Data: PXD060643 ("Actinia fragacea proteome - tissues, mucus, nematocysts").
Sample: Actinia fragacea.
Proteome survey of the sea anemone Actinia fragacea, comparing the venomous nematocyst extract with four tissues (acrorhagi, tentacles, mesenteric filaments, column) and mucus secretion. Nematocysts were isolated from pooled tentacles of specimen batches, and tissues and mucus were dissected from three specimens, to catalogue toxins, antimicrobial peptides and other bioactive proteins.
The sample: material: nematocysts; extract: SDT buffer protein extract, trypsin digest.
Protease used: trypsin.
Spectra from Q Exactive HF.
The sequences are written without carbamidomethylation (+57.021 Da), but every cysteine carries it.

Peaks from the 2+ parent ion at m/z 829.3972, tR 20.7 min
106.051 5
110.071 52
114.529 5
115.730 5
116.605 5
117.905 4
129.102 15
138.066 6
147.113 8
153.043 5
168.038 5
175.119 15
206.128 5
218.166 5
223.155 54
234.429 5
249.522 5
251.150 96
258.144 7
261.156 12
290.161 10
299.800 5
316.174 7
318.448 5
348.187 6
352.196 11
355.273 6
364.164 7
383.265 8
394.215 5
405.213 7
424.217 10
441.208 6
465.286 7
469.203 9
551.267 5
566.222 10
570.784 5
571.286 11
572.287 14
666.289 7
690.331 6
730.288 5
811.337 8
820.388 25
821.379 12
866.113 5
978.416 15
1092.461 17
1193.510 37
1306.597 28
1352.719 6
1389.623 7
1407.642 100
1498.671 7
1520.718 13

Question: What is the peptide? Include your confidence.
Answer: {"HLTLTNCQCQQVR": "99%"}

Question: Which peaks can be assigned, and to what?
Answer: 1407.64: y11, 251.15: b2, 223.16: a2, 110.07: imm(H), 1193.51: y9, 1306.60: y10, 820.39: parent-H2O 2+, 1092.46: y8, 978.42: y7, 175.12: y1, 1520.72: y12, 352.20: b3, 1389.62: y11-H2O, 465.29: b4, 690.33: y5

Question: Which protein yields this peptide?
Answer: Uncharacterized protein LOC116299189 (LOC116299189, A0A6P8ICU6, Actinia tenebrosa), residues 249 to 261.

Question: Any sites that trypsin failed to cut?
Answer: Missed cleavages: none.